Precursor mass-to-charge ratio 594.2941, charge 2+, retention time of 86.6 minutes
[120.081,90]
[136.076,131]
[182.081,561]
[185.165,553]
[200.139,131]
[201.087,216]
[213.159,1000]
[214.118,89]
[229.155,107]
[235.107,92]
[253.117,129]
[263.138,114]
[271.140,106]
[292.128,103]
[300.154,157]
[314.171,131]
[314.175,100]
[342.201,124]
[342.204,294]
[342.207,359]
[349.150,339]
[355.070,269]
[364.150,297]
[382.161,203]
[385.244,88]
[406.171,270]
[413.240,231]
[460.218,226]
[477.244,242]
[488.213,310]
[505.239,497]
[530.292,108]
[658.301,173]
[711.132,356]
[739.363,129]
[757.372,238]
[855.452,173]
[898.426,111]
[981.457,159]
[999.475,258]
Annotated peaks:
530.292,y7
658.301,b7
739.363,b8-H2O
757.372,b8
981.457,b12-H2O
999.475,b12
Interpretation: AASEEGLVAGGGVA - tentative

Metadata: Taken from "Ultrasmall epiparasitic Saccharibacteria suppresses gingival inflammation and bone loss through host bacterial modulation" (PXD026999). Organism of origin: Schaalia odontolytica. Cells grown 24 h in BHI; SDS boiling, freeze-thaw and washes to purify cell walls; mutanolysin release of cell wall proteins; FASP trypsin digestion; C18 cleanup; nanoLC-MS/MS on Orbitrap Fusion. Recorded for this sample: material: cell wall; medium: brain heart infusion (BHI) broth; time: 24 h growth; extract: mutanolysin-released cell wall proteins. The sample was digested using trypsin. MS instrument: Orbitrap Fusion.